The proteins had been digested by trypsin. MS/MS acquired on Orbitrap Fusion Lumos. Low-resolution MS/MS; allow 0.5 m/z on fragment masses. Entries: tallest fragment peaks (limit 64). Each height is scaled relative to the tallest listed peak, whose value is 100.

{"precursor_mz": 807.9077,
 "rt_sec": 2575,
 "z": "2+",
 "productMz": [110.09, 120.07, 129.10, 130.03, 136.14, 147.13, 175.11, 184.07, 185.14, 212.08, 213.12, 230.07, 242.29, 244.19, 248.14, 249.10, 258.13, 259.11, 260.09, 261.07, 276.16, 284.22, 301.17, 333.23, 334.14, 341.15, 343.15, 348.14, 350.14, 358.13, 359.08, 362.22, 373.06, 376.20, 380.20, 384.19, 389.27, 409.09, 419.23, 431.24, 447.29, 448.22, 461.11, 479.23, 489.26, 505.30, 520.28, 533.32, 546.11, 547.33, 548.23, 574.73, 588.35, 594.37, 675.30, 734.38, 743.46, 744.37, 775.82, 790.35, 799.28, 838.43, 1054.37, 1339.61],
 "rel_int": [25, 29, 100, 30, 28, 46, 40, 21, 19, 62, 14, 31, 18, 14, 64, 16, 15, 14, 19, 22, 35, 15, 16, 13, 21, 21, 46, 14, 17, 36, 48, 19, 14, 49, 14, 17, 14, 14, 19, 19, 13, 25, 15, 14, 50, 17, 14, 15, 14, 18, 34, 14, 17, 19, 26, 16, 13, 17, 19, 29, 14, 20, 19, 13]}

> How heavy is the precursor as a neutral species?
Multiplying (m/z − 1.00728) by 2 gives a neutral mass of 1613.801 Da.

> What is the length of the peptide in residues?
Peptide length = 14 residues.

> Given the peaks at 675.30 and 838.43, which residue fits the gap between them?
The residue mass of tyrosine (Y) is 163.06, which matches the gap of 163.13.

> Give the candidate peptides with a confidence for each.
{"M(+15.99)KGDLSEYSVIQTK": "99%"}

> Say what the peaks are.
147.13: y1; 376.20: y3; 489.26: y4; 588.35: y5; 675.30: y6; 838.43: y7; 1339.61: y12; 734.38: y13++; 276.16: b2; 333.23: b3; 448.22: b4; 389.27: b7++; 129.10: y1-H2O; 258.13: b2-H2O; 431.24: b4-NH3; 120.07: a1; 533.32: a5; 248.14: y2 or a2; 136.14: immonium Y